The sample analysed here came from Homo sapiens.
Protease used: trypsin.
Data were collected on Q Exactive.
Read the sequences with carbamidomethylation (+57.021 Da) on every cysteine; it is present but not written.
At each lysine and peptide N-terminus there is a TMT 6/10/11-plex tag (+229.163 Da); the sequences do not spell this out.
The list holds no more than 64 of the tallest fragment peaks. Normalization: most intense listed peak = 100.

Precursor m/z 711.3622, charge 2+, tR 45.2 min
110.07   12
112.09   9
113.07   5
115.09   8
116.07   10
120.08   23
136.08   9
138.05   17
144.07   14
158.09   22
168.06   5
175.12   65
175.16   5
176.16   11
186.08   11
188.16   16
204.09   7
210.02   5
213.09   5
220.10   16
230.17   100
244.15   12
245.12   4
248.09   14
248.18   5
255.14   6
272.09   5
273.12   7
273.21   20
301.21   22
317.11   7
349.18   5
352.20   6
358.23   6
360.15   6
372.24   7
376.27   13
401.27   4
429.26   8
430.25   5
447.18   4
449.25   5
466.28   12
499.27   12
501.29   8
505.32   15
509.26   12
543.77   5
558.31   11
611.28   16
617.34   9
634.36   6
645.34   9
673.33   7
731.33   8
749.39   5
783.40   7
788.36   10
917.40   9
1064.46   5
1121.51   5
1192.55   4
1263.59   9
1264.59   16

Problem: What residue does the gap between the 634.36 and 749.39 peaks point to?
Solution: With a residue mass of 115.03, aspartate (D) matches the gap of 115.03.

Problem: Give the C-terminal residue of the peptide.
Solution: Lysine, K.

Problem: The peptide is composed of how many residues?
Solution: 9 residues long.

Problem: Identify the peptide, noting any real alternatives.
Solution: AGAEDDEEK
Assignment confidence: 0.99
Also possible: -

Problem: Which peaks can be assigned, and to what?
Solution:
  230.17 intact tag
  301.21 b(1)
  273.21 a(1)
  505.32 y(2)
  376.27 y(1)
  558.31 b(4)
  788.36 b(6)
  645.34 a(5)
  917.40 b(7)
  429.26 b(3)
  673.33 b(5)
  358.23 b(2)
  634.36 y(3)
  749.39 y(4)
  1121.51 y(8)
  401.27 a(3)

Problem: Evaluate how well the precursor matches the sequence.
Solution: m/z calculated: 711.3617. Resulting error: +0.8 ppm.

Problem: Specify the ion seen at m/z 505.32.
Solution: m/z 505.32 is due to y(2), that is, the last 2 residues (EK), charge 1+.

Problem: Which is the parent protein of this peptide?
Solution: Zinc finger CCCH domain-containing protein 18 (ZC3H18, Q86VM9), residues 150 to 158.